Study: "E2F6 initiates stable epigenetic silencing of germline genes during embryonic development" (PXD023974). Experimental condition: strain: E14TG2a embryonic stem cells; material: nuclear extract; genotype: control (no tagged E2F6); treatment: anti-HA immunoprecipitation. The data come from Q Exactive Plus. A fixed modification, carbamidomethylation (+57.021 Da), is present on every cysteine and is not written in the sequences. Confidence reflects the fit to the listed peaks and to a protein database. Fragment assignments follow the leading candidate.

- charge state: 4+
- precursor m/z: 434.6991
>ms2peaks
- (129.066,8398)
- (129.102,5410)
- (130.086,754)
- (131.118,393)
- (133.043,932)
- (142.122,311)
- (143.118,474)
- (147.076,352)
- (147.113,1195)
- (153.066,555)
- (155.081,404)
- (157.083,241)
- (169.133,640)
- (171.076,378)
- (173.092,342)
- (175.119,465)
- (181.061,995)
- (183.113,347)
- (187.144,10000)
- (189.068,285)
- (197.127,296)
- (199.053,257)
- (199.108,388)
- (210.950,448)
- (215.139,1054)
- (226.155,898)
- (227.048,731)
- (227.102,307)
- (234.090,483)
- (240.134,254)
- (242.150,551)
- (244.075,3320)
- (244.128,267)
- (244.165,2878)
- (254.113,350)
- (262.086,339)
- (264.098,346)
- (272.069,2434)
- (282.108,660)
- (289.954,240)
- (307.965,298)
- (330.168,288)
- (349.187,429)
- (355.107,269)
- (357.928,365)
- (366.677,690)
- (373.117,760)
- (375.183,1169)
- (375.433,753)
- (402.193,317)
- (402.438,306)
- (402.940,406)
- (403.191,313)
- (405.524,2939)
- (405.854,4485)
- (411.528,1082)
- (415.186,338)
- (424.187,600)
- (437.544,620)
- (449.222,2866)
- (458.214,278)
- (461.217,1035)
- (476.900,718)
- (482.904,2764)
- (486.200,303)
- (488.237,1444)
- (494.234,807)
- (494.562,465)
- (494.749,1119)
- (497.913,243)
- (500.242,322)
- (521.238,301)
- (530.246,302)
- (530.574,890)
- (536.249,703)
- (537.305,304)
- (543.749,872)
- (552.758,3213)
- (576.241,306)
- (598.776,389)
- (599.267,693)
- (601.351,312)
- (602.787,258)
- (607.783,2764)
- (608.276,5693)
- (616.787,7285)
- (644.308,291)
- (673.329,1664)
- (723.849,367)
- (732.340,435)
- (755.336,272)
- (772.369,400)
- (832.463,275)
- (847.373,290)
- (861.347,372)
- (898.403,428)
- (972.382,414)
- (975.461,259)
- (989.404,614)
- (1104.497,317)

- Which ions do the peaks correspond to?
  y1 147.113; y2 244.165; y4 461.217; y5 576.241; y6 732.340; y6(2+) 366.677; y7 847.373; y7(2+) 424.187; y8 975.461; y8(2+) 488.237; y9(2+) 552.758; y10(2+) 616.787; y10(3+) 411.528; y11(2+) 673.329; y11(3+) 449.222; y12(2+) 723.849; y12(3+) 482.904; y13(3+) 536.249; y13(4+) 402.438; y1-18 129.102; y1-17 130.086; y2-18 226.155; y7-18(2+) 415.186; y9-18(2+) 543.749; y10-18(2+) 607.783; y10-17(2+) 608.276; b2-18 272.069; b3-18 373.117; b4-18 486.200; a2 262.086; int TI-28 187.144; int TI-18 197.127; int TI 215.139; int IQ 242.150; int KD 244.128; Imm-C(cam) 133.043

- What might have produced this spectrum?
  ECTIQEKDRDGCPK
Match probability: 99%